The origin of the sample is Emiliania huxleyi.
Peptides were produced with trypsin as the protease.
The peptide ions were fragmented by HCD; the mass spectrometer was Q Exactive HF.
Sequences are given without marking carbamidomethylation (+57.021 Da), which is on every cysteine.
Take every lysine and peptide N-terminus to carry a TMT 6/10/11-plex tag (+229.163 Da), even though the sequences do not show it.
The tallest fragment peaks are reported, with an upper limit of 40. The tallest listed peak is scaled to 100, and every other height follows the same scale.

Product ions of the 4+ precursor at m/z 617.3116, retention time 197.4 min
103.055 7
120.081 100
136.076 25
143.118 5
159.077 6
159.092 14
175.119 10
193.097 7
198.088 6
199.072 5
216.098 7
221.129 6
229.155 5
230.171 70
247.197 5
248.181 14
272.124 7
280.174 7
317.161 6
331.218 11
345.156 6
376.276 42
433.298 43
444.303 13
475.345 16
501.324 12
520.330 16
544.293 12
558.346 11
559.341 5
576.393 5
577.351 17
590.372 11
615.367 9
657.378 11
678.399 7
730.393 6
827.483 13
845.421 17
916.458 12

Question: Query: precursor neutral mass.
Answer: 2465.217 Da = 4 × (m/z − 1.00728).

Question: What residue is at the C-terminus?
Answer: It is lysine (K).

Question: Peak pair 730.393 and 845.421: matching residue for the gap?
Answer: A residue mass of 115.027, that of aspartate (D), matches the observed gap of 115.028.

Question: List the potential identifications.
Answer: TIGGGDDAFNTFFSETGSGK (0.99)

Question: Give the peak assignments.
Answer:
* 120.081 = F immonium
* 159.077 = internal TG
* 198.088 = internal NT-H2O
* 216.098 = internal NT
* 230.171 = cleaved tag
* 280.174 = y4-H2O^2
* 331.218 = b1
* 376.276 = y1
* 433.298 = y2
* 444.303 = b2
* 501.324 = b3
* 520.330 = y3
* 558.346 = b4
* 559.341 = y4-H2O
* 577.351 = y4
* 615.367 = b5
* 678.399 = y5
* 730.393 = b6
* 845.421 = b7
* 916.458 = b8
Probable co-eluting peptide: ANELLGIGYVDKV/3 at m/z 617.03, with y2 475.345, b3 544.293, y3 590.372, b4 657.378, b6 827.483